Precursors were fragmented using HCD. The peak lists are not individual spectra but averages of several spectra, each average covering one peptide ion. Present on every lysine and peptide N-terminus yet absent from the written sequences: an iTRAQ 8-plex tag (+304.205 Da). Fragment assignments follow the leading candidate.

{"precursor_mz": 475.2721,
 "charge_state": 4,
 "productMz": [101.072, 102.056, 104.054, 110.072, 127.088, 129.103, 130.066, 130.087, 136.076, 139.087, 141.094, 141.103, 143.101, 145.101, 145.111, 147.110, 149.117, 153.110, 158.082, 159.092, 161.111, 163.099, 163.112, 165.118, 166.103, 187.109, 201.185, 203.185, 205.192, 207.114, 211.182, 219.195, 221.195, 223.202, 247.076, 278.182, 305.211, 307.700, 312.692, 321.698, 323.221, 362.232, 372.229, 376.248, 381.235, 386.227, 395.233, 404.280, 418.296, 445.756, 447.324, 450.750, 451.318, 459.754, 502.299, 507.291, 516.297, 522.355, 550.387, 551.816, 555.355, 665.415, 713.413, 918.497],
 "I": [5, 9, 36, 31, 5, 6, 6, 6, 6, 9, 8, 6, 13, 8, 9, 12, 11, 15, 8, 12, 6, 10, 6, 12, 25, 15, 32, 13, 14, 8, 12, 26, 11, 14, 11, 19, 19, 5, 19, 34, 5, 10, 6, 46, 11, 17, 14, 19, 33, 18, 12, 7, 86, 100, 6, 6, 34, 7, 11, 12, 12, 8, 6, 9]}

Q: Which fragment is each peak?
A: 102.056 is Imm-E, 104.054 is Imm-M, 110.072 is Imm-H, 247.076 is internal MD, 278.182 is b2(2+), 305.211 is whole tag, 312.692 is b3-18(2+), 321.698 is b3(2+), 386.227 is b4-18(2+), 395.233 is b4(2+), 418.296 is b1, 450.750 is b5-18(2+), 451.318 is y1, 459.754 is b5(2+), 507.291 is b6-18(2+), 516.297 is b6(2+), 550.387 is y2, 551.816 is b7(2+), 555.355 is b2, 665.415 is y3, 918.497 is b5

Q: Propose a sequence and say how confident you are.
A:
1) LHSFELAMDVK, 99%

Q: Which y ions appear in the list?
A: y1, y2 and y3.

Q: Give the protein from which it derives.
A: Luciferase-like monooxygenase (yhbW, P0ADV5), residues 320 to 330.

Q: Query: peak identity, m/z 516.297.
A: That peak, m/z 516.297, is b6(2+): the first 6 residues (LHSFEL), charge 2+.

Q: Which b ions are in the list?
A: b1, b2, b3, b4, b5, b6 and b7.